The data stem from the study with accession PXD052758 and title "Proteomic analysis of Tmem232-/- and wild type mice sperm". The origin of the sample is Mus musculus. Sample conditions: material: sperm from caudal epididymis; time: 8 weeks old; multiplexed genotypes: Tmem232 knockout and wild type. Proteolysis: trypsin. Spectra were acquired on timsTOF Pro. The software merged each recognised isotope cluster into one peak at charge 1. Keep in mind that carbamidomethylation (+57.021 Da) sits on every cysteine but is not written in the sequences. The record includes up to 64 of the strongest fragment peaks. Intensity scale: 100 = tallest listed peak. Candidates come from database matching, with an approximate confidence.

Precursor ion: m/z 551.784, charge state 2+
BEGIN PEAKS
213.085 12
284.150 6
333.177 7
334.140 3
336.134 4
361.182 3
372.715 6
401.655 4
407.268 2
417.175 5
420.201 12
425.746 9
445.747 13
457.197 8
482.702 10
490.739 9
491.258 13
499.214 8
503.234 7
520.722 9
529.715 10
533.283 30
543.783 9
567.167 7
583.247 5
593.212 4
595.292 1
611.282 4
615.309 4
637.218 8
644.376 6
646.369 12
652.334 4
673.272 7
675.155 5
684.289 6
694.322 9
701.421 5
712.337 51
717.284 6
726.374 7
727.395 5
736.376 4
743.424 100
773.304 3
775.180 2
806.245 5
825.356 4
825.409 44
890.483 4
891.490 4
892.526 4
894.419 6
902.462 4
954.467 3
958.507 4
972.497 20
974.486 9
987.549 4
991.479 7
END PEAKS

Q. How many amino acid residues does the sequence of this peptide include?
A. The peptide is 9 residues long.

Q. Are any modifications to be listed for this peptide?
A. No, none to report.

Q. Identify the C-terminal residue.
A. R (arginine).

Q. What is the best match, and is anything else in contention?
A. DPFPLLMNR 99%

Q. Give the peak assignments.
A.
213.085  b2+
420.201  y3+
445.747  y7++
533.283  y4+
646.369  y5+
743.424  y6+
890.483  y7+
891.490  y7+ M+1
987.549  y8+

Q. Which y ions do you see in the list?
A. y3, y4, y5, y6, y7 and y8.

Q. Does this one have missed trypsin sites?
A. No missed cleavages.

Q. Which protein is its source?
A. EF-hand domain-containing protein 1 (Efhc1, Q9D9T8), residues 286 to 294.